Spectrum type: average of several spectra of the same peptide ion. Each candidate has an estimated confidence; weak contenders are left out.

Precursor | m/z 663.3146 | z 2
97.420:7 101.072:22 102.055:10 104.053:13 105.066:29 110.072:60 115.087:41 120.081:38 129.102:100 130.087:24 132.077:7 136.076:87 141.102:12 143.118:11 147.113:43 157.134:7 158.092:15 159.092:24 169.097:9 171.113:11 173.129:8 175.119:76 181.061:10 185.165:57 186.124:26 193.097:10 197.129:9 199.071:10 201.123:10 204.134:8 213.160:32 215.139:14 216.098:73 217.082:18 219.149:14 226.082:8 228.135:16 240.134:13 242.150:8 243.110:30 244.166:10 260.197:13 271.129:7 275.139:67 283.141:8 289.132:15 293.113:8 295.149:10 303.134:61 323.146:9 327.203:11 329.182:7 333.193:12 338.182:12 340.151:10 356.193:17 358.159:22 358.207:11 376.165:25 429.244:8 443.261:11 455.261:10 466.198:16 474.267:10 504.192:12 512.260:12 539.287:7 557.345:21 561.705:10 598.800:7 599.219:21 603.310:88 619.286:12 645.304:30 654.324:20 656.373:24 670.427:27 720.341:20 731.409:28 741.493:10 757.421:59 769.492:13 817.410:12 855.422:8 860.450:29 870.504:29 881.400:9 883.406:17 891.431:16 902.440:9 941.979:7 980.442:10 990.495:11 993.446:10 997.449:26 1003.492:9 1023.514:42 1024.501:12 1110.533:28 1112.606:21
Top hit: SQLNYSEEN(deam)LK
Match confidence: 99%
Modifications: deamidation on N9 | Theoretical neutral mass: 1324.6147 Da | Intensity explained: 22% | Backbone bonds with an ion: 6 of 10 | Taxon: Escherichia coli
Assigned peaks: Q immonium at 101.072, E immonium at 102.055, y1-H2O at 129.102, y1-NH3 at 130.087, Y immonium at 136.076, y1 at 147.113, b2-NH3 at 199.071, b2 at 216.098, y2 at 260.197, b3 at 329.182, y6 at 720.341, y7 at 883.406, y8 at 997.449, y9 at 1110.533

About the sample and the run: The analysed material came from Escherichia coli. The fragmentation method was HCD.